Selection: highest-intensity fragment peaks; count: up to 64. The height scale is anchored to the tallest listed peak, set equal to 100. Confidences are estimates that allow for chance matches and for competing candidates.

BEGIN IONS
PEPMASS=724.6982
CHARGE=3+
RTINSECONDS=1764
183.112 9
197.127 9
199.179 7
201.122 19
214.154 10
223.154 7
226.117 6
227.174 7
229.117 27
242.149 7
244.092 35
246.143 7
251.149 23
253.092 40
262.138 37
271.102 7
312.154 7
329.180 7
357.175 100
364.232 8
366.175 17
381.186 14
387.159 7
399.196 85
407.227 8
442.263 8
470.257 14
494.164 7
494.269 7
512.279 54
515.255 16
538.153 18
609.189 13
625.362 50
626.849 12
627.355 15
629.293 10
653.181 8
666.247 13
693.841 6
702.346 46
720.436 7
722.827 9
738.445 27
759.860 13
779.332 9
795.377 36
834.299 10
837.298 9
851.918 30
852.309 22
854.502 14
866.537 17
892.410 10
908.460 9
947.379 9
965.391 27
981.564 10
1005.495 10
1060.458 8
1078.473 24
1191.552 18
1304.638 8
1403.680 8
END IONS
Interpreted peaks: y2 262.138, y3 399.196, y4 512.279, y5 625.362, y6 738.445, y7 866.537, y8 981.564, y10++ 626.849, y11 1403.680, y11++ 702.346, y12++ 759.860, y13++ 795.377, y14++ 851.918, y15++ 908.460, b2 229.117, b3 357.175, b4 470.257, y3-H2O 381.186, y4-H2O 494.269, y6-H2O 720.436, a2 201.122, a3 329.180, a4 442.263, internal II-CO 199.179, internal QI-CO 214.154, internal LH-CO 223.154, internal II 227.174, internal QI 242.149, internal DQ 244.092, internal LH 251.149, internal HD 253.092, internal ILH 364.232, internal LHD 366.175, internal RDD 387.159, internal ADC(triox)R 494.164, internal RDDK 515.255, internal DC(triox)RD 538.153, y10++ M+1 627.355
Shortlist:
  IDQIIADC(triox)RDDKIILHDK | very likely
Chemical formula: C91H154N26O33S
Theoretical neutral mass: 2171.0892 Da
Explained intensity: 75%
Bond coverage: 14 of 17
Protein: NADH dehydrogenase subunit E (nuoE, A5FKI6)
Organism: Flavobacterium johnsoniae

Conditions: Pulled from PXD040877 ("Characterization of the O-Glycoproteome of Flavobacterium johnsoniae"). Organism(s): Flavobacterium johnsoniae UW101. Recorded for this sample: strain: UW101; material: soluble fraction; extract: SDS-PAGE gel bands, trypsin digest. The digest was prepared with trypsin. The mass spectrometer was Orbitrap Fusion Lumos.